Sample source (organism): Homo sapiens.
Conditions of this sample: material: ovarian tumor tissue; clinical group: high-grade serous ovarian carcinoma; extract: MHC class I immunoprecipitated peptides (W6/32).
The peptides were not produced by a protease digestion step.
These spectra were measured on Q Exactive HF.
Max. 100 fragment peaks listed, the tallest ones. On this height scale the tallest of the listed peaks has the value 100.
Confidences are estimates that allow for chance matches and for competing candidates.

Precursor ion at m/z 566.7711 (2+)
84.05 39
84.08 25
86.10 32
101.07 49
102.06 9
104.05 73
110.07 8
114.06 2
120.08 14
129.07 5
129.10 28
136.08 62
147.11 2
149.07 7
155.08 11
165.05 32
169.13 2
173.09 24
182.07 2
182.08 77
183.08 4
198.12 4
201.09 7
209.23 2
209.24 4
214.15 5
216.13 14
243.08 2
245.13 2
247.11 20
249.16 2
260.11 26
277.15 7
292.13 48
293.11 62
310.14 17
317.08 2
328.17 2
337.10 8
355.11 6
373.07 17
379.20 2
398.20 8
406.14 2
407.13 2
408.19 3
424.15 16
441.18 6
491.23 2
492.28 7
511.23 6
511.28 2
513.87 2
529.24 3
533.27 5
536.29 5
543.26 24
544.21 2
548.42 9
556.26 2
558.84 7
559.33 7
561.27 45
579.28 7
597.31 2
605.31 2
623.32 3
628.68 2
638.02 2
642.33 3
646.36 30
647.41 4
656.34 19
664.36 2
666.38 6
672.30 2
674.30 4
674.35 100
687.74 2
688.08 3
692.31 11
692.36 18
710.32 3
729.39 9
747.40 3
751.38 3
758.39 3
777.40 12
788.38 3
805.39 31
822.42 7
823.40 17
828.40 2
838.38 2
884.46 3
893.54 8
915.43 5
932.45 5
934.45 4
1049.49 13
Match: EASKYIMQY [near certain]
Modified residues: none
Elemental formula: C51H77N11O16S
Monoisotopic mass: 1131.5270 Da
Precursor error: +0.5 ppm
Matched intensity: 67%
Cleavages seen: 5 of 8
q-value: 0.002
Protein: Unconventional myosin-Id (MYO1D, O94832)
Protein positions: 110-118
Order taken from the database: E1-A2, S3-Y5
Annotation: y1 = 182.08 | y2 = 310.14 | y3 = 441.18 | y7 = 932.45 | b2 = 201.09 | b5 = 579.28 | b6 = 692.36 | b7 = 823.40 | y2-H2O = 292.13 | y2-NH3 = 293.11 | y3-NH3 = 424.15 | y6-NH3 = 828.40 | y7-NH3 = 915.43 | b2-H2O = 183.08 | b4-H2O = 398.20 | b5-H2O = 561.27 | b6-H2O = 674.35 | b7-H2O = 805.39 | a1 = 102.06 | a2 = 173.09 | a6 = 664.36 | int SK-H2O = 198.12 | int SK = 216.13 | int IM = 245.13 | int YI-CO = 249.16 | int MQ = 260.11 | int YI = 277.15 | int SKY = 379.20 | int YIM = 408.19 | int SKYI = 492.28 | int KYIM = 536.29 | imm. E-H2O = 84.05 | imm. K-NH3 = 84.08 | imm. L/I = 86.10 | imm. Q = 101.07 | imm. M = 104.05 | imm. Y = 136.08